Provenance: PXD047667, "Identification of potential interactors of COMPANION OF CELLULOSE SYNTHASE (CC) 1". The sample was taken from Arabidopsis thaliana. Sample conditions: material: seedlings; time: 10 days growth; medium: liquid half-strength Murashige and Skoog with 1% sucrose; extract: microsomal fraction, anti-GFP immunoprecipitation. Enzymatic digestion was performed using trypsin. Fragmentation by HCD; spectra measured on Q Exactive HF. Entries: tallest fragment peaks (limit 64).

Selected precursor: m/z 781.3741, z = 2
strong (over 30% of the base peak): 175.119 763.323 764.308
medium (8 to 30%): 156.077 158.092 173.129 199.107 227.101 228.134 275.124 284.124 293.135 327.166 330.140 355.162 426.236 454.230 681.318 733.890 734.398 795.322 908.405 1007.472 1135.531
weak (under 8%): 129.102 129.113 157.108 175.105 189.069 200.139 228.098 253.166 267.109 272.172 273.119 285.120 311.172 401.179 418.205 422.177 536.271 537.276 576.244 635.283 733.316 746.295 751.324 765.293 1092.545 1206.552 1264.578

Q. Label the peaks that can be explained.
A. 173.129: a2+, 355.162: internal-PEGA, 156.077: y1+, 908.405: y7+, 275.124: y2-H2O+, 1135.531: y10+, 284.124: internal-PEG, 795.322: y6+, 454.230: internal-PEGAV, 228.134: internal-GAV, 293.135: y2+, 1007.472: y8+, 681.318: y12++, 1264.578: y11+, 635.283: y5+, 422.177: y3+

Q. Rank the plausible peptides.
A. SIPEGAVIC[+57.0215]NVEHH
Confidence: 99%

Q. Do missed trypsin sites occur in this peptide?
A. None.

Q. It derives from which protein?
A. Large ribosomal subunit protein uL2x (RPL8C, Q42064), residues 106 to 119.

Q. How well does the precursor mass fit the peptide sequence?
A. m/z (calc) = 781.3750; error = -1.2 ppm.

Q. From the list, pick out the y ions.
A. y1, y2, y3, y5, y6, y7, y8, y10, y11 and y12.